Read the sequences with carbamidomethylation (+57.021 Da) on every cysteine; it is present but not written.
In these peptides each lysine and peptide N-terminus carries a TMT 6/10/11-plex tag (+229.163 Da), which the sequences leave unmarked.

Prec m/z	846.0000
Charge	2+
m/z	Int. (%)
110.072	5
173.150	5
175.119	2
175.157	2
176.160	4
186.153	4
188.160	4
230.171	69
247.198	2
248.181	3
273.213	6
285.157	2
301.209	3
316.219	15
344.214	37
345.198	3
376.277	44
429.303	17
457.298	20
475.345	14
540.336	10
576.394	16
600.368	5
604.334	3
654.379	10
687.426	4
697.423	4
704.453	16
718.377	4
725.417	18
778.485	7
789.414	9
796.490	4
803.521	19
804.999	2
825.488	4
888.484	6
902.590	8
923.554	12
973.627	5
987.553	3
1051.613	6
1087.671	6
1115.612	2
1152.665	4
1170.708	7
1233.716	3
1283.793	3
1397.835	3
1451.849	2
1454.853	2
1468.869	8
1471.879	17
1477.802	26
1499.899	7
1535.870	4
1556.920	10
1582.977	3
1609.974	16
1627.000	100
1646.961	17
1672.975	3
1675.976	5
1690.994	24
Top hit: NLM[+15.9949]NAVVQTVK [very high, 99%]
Modifications: oxidation on M3 | Elemental formula: C68[13C]8H133N17[15N]2O21S | Theoretical neutral mass: 1689.9853 Da | Intensity explained: 58% | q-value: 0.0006 | Order not shown by the fragments: none
Fragment matches: [(376.277, "y1"), (475.345, "y2"), (576.394, "y3"), (704.453, "y4"), (803.521, "y5"), (902.590, "y6"), (973.627, "y7"), (1087.671, "y8"), (344.214, "b1"), (457.298, "b2"), (604.334, "b3"), (718.377, "b4"), (789.414, "b5"), (888.484, "b6"), (987.553, "b7"), (1115.612, "b8"), (687.426, "y4-NH3"), (1170.708, "y9-CH4SO"), (1283.793, "y10-CH4SO"), (540.336, "b3-CH4SO"), (654.379, "b4-CH4SO"), (725.417, "b5-CH4SO"), (923.554, "b7-CH4SO"), (1051.613, "b8-CH4SO"), (1152.665, "b9-CH4SO"), (316.219, "a1"), (429.303, "a2"), (1690.994, "p"), (285.157, "int(NAV)"), (230.171, "tag ion")]

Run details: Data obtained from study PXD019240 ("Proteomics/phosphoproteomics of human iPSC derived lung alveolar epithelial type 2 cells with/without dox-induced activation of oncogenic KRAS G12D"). Sample from Homo sapiens. Sample details: strain: iPSC line with NKX2-1 GFP and SFTPC tdTomato reporters; material: iPSC-derived alveolar epithelial type 2 cells; genotype: doxycycline-inducible KRAS G12D in AAVS1; extract: whole proteome; tmt mix: doxycycline vs vehicle. Enzyme: trypsin. Spectra were acquired on Q Exactive HF-X. Processing: isotope clusters collapsed and converted to charge 1; other peaks left as measured.